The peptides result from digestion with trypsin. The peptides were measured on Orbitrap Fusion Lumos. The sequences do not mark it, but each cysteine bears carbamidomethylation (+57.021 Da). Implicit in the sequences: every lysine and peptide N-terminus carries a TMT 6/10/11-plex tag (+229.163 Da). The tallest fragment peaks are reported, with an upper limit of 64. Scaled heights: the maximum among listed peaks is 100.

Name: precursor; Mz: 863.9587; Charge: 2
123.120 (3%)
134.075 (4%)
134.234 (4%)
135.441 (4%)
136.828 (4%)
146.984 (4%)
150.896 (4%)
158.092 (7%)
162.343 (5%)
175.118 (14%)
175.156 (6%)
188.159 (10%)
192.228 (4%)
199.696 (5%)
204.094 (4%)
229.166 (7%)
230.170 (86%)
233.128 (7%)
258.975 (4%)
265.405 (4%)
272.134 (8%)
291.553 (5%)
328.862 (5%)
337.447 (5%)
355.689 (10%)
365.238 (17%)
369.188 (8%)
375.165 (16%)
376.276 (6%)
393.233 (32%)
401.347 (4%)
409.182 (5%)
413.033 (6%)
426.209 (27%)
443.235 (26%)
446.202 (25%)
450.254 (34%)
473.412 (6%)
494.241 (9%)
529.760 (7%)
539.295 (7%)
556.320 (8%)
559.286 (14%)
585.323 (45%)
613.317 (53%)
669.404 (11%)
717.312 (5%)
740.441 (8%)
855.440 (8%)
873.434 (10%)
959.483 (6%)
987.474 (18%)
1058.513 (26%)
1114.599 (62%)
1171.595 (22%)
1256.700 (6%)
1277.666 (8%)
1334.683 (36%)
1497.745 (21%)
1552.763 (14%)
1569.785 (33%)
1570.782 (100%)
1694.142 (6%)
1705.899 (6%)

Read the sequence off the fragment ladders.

Precursor at m/z 863.9587 and 2+, hence neutral mass 1725.903 Da.

With water plus a proton (19.018) as the starting point, the y ladder from the C-terminus reads:
y1 175.118: +156.100 = R
y(n) 443.235: +268.117 = a gap consistent with H + M
y(n) 556.320: +113.085 = L/I
y(n) 669.404: +113.084 = L/I
y(n) 740.441: +71.037 = A
y(n) 1114.599: +374.158 = unidentified residues
y(n) 1277.666: +163.067 = Y
y(n) 1334.683: +57.017 = G
Interval from the last y ion to the full peptide (MH+): 392.23 = Y with the terminal +229.16

Starting from a proton (1.007), the b series reads from the N-terminus:
b1 393.233: +392.226 = Y with the terminal +229.16
b2 450.254: +57.021 = G
b3 613.317: +163.063 = Y
b5 873.434: +260.117 = a gap consistent with L/I + M(+15.99), or P + Y
b6 987.474: +114.040 = N
b7 1058.513: +71.039 = A
b8 1171.595: +113.082 = L/I

Together the steps give YGY(260.117 Da)NALL(268.117 Da)R, with each open stretch written as its mass. Read L as L or I.

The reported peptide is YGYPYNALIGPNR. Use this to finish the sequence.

PY weighs 260.116, for the gap of 260.117.
GPN weighs 268.117, for the gap of 268.117.
Whole peptide: calculated 1725.904 Da, measured 1725.903.

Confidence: 0.99
Peak identities:
ion	m/z
y1	175.118
y4	443.235
y5	556.320
y6	669.404
y7	740.441
y10	1114.599
y11	1277.666
y12	1334.683
b1	393.233
b2	450.254
b3	613.317
b5	873.434
b6	987.474
b7	1058.513
b8	1171.595
y1-NH3	158.092
y2-NH3	272.134
y3-NH3	369.188
y4-NH3	426.209
y5-NH3	539.295
a1	365.238
a3	585.323
a6	959.483
precursor-NH3²⁺	855.440
internal-PYN	375.165
internal-PYNA	446.202
internal-PYNAL	559.286
tag ion	230.170